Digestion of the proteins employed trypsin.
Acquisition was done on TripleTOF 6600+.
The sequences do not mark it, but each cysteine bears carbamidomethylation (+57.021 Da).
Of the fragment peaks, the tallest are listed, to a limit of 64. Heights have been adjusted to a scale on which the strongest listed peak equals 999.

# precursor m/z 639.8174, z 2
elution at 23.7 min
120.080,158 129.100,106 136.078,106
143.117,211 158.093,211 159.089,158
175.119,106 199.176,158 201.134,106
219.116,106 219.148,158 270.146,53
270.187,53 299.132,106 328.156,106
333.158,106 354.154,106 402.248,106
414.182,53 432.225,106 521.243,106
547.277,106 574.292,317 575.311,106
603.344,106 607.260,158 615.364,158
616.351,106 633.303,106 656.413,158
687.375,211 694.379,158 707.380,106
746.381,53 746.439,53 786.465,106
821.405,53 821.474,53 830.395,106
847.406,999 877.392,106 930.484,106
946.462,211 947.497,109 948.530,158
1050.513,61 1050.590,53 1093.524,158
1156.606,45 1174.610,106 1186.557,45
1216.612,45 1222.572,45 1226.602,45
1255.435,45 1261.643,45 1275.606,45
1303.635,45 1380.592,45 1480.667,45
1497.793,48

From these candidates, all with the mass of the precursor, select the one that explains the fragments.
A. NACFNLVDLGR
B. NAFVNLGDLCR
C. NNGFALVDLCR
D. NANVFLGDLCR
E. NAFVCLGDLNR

The peptide is NAFVCLGDLNR (E). Number of matched b and y ions: 2 for A, 6 for B, 1 for C, 2 for D and 10 for E.

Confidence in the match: secure, 99%
Marked peaks: 175.12 -> y1 | 402.25 -> y3 | 574.29 -> y5 | 687.38 -> y6 | 847.41 -> y7 | 946.46 -> y8 | 547.28 -> y9++ | 333.16 -> b3 | 432.23 -> b4 | 877.39 -> b8 | 830.40 -> y7-NH3 | 158.09 -> a2 | 120.08 -> F immonium